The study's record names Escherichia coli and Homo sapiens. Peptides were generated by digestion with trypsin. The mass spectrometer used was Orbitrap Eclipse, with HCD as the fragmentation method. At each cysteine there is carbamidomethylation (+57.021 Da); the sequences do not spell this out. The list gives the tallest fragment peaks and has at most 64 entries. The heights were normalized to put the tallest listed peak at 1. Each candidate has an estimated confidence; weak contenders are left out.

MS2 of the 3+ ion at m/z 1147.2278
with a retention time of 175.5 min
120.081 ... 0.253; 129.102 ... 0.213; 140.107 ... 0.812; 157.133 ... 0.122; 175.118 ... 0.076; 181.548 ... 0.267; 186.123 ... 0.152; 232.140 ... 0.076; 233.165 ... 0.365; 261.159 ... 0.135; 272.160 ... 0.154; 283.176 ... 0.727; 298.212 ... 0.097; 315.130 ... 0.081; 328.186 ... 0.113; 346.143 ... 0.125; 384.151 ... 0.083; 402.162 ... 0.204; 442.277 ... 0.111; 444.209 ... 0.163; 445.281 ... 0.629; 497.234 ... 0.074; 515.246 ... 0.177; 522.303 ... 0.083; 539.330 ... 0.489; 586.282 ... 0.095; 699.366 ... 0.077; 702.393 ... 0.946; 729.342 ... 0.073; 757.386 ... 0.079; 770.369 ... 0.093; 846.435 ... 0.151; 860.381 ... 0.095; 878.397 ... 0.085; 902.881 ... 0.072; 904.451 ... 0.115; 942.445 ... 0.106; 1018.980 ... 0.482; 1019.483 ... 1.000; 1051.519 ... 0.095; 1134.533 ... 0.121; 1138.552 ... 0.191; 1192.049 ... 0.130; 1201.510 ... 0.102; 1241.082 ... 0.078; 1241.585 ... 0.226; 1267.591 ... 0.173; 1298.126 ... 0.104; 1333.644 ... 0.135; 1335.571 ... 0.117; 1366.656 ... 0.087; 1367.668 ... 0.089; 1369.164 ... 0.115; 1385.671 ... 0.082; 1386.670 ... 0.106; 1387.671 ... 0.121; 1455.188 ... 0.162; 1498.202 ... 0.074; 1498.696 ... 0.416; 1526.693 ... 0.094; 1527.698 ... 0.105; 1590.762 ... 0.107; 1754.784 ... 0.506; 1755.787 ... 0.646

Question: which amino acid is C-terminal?
R = arginine.

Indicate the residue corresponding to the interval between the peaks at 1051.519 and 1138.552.
The gap is 87.033, which matches serine (S), residue mass 87.032.

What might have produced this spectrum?
FLK(prop)SGDAAIVDMVPGKPMCVESFSDYPPLGR
Estimated confidence: 0.90

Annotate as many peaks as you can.
1019.483 is y(18)^2+ iso1, 702.393 is y(6), 283.176 is int. PGK, 1755.787 is y(15) iso1, 445.281 is b(3), 1754.784 is y(15), 539.330 is y(5), 1018.980 is y(18)^2+, 233.165 is a(2), 120.081 is immonium F, 1138.552 is y(10), 1267.591 is y(11), 444.209 is int. K(prop)SGD, 272.160 is int. K(prop)S, 186.123 is int. GK, 846.435 is b(8), 261.159 is b(2), 346.143 is int. VDM, 904.451 is y(8), 328.186 is int. IVD, 442.277 is y(4), 1527.698 is y(13) iso1, 298.212 is int. LK(prop), 1051.519 is y(9), 1526.693 is y(13), 1367.668 is y(12) iso1, 1366.656 is y(12), 522.303 is y(5)-NH3, 315.130 is int. GDAA, 757.386 is b(7)-H2O, 1241.082 is y(22)^2+, 232.140 is y(2), 175.118 is y(1), 1498.202 is y(28)^2+

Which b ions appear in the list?
b2, b3 and b8.